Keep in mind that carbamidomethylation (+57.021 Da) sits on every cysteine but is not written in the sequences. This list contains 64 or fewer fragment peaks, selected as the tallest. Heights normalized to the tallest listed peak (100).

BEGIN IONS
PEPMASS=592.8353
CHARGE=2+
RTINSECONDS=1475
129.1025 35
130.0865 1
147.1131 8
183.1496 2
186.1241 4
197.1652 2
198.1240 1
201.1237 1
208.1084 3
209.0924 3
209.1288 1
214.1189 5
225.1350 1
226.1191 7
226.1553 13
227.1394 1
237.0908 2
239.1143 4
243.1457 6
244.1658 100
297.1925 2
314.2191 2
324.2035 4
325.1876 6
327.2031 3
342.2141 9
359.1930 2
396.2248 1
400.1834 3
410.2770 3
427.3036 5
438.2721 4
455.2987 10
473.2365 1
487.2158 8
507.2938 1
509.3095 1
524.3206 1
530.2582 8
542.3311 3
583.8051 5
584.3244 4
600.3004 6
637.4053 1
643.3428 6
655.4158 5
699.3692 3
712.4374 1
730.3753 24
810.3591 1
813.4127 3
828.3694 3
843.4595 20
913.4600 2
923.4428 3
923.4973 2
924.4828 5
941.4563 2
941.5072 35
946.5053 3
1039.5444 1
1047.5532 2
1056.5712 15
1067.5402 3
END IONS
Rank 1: KNVISLGNDPK, probability 0.99
Modifications: none | Monoisotopic mass: 1183.6561 Da | Intensity explained: 84% | Bonds covered: 10 of 10 | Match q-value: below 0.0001 | Organism: Sulfurospirillum multivorans | Measured neutral mass: 1183.656 Da
Fragment matches: [(129.10, "y1-H2O"), (130.09, "y1-NH3"), (147.11, "y1"), (186.12, "internal NV-CO"), (201.12, "internal IS"), (214.12, "internal NV"), (225.14, "b2-H2O"), (226.12, "b2-NH3"), (226.16, "y2-H2O"), (227.14, "y2-NH3"), (243.15, "b2"), (244.17, "y2"), (314.22, "a3"), (324.20, "b3-H2O"), (325.19, "b3-NH3"), (327.20, "internal NVI"), (342.21, "b3"), (359.19, "y3"), (400.18, "internal LGND"), (427.30, "a4"), (438.27, "b4-NH3"), (455.30, "b4"), (473.24, "y4"), (524.32, "b5-H2O"), (530.26, "y5"), (542.33, "b5"), (584.32, "parent-NH3 2+"), (637.41, "b6-H2O"), (643.34, "y6"), (655.42, "b6"), (712.44, "b7"), (730.38, "y7"), (843.46, "y8"), (923.50, "b9-H2O"), (924.48, "b9-NH3"), (941.51, "b9"), (1039.54, "y10-NH3"), (1056.57, "y10")]
Further peaks fit a co-eluting peptide: HTTLTGCGIPK (2+), giving b2 239.11, b8 828.37, b9 941.46, y9 946.51, y10 1047.55

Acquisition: Organisms in this study: Sulfurospirillum multivorans and Sulfurospirillum cavolei NBRC 109482. Recorded for this sample: material: cells; extract: crude extract, short SDS gel cleanup. The peptides result from digestion with trypsin. MS2 spectra: HCD, acquired on Orbitrap Fusion.